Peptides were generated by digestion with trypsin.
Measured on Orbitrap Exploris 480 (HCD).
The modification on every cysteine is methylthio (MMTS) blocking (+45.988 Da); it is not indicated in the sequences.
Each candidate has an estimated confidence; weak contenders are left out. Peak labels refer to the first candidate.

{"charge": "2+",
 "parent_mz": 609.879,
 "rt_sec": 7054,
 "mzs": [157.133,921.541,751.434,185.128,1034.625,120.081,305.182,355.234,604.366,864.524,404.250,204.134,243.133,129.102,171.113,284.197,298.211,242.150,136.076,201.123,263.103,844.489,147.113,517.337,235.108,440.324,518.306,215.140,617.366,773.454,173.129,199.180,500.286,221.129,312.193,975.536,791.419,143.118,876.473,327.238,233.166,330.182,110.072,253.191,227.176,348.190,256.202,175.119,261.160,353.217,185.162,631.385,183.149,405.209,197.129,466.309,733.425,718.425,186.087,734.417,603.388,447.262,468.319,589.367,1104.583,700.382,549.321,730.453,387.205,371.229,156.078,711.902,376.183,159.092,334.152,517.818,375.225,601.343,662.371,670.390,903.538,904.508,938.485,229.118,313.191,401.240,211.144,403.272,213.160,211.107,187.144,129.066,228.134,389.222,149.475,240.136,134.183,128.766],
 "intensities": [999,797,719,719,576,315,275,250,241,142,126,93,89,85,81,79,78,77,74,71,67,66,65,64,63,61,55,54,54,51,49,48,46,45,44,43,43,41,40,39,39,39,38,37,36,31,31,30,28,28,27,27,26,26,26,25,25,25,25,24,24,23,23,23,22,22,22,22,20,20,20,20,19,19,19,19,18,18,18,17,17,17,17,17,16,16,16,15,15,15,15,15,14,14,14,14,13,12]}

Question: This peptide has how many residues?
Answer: 12 residues long.

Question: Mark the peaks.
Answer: 147.113 = y1 +K, 204.134 = y2 +G, 305.182 = y3 +T, 404.250 = y4 +V, 517.337 = y5 +L, 604.366 = y6 +S, 751.434 = y7 +F, 864.524 = y8 +I, 921.541 = y9 +G, 1034.625 = y10 +L, 517.818 = y10++, 185.128 = b2 +AI, 298.211 = b3 +L, 355.234 = b4 +G, 468.319 = b5 +I, 129.102 = y1-H2O, 733.425 = y7-H2O, 903.538 = y9-H2O, 904.508 = y9-NH3, 157.133 = a2, 327.238 = a4, 440.324 = a5, 143.118 = internal-LG-CO, 171.113 = internal-LG, 173.129 = internal-SL-CO, 199.180 = internal-IL-CO, 201.123 = internal-SL, 213.160 = internal-LV, 227.176 = internal-IL, 233.166 = internal-IF-CO, 235.108 = internal-FS, 261.160 = internal-IF, 284.197 = internal-ILG, 330.182 = internal-IFS-H2O, 348.190 = internal-IFS, 371.229 = internal-LVTG, 401.240 = internal-SLVT, 447.262 = internal-FSLV, 120.081 = imm(F)

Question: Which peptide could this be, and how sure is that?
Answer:
* AILGIFSLVTGK: 99%

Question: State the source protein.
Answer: Glutamine-dependent NAD(+) synthetase (Nadsyn1, Q812E8), residues 453 to 464.

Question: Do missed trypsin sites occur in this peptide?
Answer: No, none.

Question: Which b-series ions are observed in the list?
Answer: b2, b3, b4 and b5.